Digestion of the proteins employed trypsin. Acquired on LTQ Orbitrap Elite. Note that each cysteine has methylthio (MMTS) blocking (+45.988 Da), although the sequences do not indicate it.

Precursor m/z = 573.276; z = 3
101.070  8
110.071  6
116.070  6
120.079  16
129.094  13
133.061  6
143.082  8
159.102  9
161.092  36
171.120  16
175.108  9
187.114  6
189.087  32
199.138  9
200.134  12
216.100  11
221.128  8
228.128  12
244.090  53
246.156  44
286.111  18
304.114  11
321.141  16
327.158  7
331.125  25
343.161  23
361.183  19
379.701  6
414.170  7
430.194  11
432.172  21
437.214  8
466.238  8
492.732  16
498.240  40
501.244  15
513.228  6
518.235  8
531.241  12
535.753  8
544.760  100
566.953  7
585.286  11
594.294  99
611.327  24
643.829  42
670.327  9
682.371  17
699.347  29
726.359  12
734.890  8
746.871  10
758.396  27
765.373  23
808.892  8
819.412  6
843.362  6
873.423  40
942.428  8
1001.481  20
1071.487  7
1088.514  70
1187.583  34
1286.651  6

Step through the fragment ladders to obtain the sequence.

Since the precursor at m/z 573.276 has charge 3+, its neutral mass is 1716.806 Da.

y-ion ladder, read starting at the C-terminus, from H2O plus a proton (19.018):
y2 246.156: +227.138 = maybe A + R, or L/I + N, or Q + V; order not shown
y3 361.183: +115.027 = D
y4 498.240: +137.057 = H
y5 611.327: +113.087 = L/I
y6 758.396: +147.069 = F
y7 873.423: +115.027 = D
y8 1001.481: +128.058 = Q
y9 1088.514: +87.033 = S
y10 1187.583: +99.069 = V
y11 1286.651: +99.068 = V
How far from the last y ion to MH+? 431.16 = a stretch that the mass alone does not identify

The b series goes from the N-terminus, and its starting value is a proton (1.007):
b2 189.087: +188.080 = maybe G + M, or S + T; order not shown
b3 304.114: +115.027 = D
b4 432.172: +128.058 = Q
b5 531.241: +99.069 = V

What the steps support is <188.080>DQVVSQDFLHD<227.138>; they leave the rest open. Leu and Ile weigh the same, so both are written L.

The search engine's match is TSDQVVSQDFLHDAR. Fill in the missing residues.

188.080: TS, 188.080 by calculation
227.138: AR, 227.138 by calculation
Its calculated mass is 1716.807 Da, and the precursor gives 1716.806.

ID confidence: 99%
Annotated peaks:
imm Q	101.070
imm H	110.071
imm F	120.079
a(2)	161.092
b(2)	189.087
int. SQ	216.100
y(2)	246.156
b(3)	304.114
int. SDQ	331.125
int. DQV	343.161
y(3)	361.183
y(6)++	379.701
int. SDQV	430.194
b(4)	432.172
y(7)++	437.214
y(8)-NH3++	492.732
y(4)	498.240
y(8)++	501.244
b(5)-H2O	513.228
b(5)	531.241
y(9)-H2O++	535.753
y(9)++	544.760
y(10)-H2O++	585.286
y(10)++	594.294
y(5)	611.327
y(11)++	643.829
y(12)-NH3++	699.347
y(6)	758.396
y(13)++	765.373
y(14)++	808.892
y(7)	873.423
y(8)	1001.481
y(9)-NH3	1071.487
y(9)	1088.514
y(10)	1187.583
y(11)	1286.651